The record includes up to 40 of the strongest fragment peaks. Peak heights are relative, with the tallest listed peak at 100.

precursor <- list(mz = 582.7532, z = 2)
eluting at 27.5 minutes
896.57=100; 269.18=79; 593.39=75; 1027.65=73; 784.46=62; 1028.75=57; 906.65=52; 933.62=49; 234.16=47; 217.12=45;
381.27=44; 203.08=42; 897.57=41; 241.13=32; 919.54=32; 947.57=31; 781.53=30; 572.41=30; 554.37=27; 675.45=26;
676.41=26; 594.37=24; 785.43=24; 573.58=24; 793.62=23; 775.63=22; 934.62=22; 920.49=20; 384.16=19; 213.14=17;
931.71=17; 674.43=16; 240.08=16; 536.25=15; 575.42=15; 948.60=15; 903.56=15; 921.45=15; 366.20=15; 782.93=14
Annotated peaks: {"896.57": "y8+", "269.18": "b2+", "593.39": "y5+", "1027.65": "y9+", "784.46": "b7+", "1028.75": "y9+ 13C", "234.16": "y2+", "381.27": "y3+", "897.57": "y8+ 13C", "241.13": "a2+", "781.53": "y7+", "572.41": "b5+", "554.37": "b5-H2O+", "594.37": "y5+ 13C", "785.43": "b7+ 13C", "384.16": "b3+", "931.71": "b8+", "575.42": "y5-H2O+", "903.56": "a8+", "366.20": "b3-H2O+"}
Assignment: HMDSTPDFSK, 0.99
Modifications: none
Chemical formula: C49H73N13O18S
Calculated mass: 1163.4917 Da
Precursor error: +0.1 ppm
Matched intensity: 61%
Bonds covered: 6 of 9
Neutral mass: 1163.492 Da
Residues the ladder does not order: S4-T5, P6-D7, S9-K10

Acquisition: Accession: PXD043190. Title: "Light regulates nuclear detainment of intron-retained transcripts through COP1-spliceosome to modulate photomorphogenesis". Sample source (organism): Arabidopsis thaliana. Conditions of this sample: genotype: DCS4 overexpression (Flag tag); treatment: immunoprecipitation bait DCS4 (Flag tag). Cleaved with trypsin. Acquisition details: instrument Orbitrap Fusion, fragmentation HCD. Fragments were measured at unit resolution, so match them within 0.5 m/z.